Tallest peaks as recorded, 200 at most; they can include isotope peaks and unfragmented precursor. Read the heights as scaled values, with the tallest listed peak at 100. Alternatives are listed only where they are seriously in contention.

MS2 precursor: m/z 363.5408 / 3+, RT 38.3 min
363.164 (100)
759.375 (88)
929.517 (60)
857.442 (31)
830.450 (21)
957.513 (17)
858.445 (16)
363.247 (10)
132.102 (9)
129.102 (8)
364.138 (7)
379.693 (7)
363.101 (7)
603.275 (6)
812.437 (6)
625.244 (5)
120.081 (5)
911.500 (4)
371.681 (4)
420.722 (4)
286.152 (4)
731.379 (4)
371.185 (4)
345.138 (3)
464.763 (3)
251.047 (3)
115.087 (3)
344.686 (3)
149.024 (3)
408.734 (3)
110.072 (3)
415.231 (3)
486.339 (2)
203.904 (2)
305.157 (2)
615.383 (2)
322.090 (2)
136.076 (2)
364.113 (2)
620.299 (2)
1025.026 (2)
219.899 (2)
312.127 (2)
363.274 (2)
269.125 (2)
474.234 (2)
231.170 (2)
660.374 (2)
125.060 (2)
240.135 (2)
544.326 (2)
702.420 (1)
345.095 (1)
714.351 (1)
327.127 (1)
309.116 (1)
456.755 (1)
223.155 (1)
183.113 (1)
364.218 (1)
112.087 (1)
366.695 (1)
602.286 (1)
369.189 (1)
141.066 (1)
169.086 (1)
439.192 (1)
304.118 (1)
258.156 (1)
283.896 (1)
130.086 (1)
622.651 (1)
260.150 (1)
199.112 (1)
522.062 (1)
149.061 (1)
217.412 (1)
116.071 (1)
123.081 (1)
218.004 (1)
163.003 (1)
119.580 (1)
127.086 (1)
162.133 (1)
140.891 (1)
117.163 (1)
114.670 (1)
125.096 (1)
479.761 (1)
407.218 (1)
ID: RETSERVVL [99%]
Molecular formula: C45H81N15O16
Monoisotopic mass: 1087.5986 Da
Mass error: +1.8 ppm
Matched intensity: 40%
Backbone bonds with an ion: 7 of 8
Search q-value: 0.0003
Source protein: Kalirin (KALRN, O60229)
Position in protein: 2198-2206
Taxon: Homo sapiens
Stretches of unproven order: R1-E2
Fragment matches: b6 = 759.375, a8 = 929.517, b8 = 957.513, y1 = 132.102, b5 = 603.275, b6-NH3^2+ = 371.681, b7-H2O^2+ = 420.722, b2 = 286.152, a6 = 731.379, b6-H2O^2+ = 371.185, y4 = 486.339, y5 = 615.383, b2-NH3 = 269.125, b4 = 474.234, y2 = 231.170, y6 = 702.420, immonium R-NH3 = 112.087, b3-H2O = 369.189, a2 = 258.156

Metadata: organism=Homo sapiens. Conditions of this sample: material: primary tumor tissue (colon); clinical group: colorectal adenocarcinoma; extract: HLA class I peptides (W6/32 immunoprecipitation). The spectra come from peptides that were not subjected to protease digestion. What were the spectra measured on? Orbitrap Ascend.